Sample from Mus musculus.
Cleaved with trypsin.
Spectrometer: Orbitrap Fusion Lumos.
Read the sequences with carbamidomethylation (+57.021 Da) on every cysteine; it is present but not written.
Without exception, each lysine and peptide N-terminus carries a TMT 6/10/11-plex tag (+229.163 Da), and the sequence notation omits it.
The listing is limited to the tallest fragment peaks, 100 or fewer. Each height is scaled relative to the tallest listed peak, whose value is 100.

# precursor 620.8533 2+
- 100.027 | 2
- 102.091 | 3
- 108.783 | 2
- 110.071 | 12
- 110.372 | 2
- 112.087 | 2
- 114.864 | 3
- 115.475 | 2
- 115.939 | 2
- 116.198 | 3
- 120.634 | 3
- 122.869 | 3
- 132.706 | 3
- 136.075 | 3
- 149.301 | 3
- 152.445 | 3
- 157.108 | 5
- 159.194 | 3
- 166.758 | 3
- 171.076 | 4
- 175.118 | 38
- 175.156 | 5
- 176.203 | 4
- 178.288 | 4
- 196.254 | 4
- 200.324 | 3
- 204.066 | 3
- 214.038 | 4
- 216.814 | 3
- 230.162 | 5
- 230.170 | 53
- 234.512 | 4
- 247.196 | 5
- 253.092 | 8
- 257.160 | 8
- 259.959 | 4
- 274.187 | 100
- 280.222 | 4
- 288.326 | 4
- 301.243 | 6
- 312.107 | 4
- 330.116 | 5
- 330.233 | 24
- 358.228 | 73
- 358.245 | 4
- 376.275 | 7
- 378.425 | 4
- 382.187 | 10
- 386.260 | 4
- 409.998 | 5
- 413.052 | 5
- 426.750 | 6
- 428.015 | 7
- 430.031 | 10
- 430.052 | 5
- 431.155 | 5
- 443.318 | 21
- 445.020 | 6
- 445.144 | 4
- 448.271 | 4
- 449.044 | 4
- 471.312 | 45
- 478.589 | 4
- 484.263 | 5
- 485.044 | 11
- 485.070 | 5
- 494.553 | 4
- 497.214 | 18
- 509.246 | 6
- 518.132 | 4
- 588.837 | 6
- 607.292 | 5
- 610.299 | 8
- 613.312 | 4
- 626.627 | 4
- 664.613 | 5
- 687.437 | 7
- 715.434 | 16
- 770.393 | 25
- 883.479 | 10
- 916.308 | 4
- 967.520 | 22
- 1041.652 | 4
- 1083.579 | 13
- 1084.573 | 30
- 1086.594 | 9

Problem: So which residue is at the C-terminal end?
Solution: Arginine, i.e. R.

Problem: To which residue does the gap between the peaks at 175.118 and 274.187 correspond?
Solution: The gap is 99.069, which matches valine (V), residue mass 99.068.

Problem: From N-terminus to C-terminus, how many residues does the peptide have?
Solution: A total of 8 residues.

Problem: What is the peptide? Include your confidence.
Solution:
1) QIPFHDVR, fairly confident, 95%

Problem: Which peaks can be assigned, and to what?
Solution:
- y2, 274.187
- b1, 358.228
- tag ion, 230.170
- b2, 471.312
- y1, 175.118
- y6, 770.393
- a1, 330.233
- b6, 967.520
- a2, 443.318
- int PFHD, 497.214
- b4, 715.434
- imm. H, 110.071
- y7, 883.479
- int PFH, 382.187
- y2-NH3, 257.160
- int HD, 253.092
- a4, 687.437
- b5++, 426.750
- y4-NH3, 509.246
- b6++, 484.263
- y1-H2O, 157.108
- imm. R-NH3, 112.087

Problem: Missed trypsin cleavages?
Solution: None were missed.

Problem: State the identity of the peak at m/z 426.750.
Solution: For m/z 426.750, the assignment is b5++: the first 5 residues (QIPFH), charge 2+.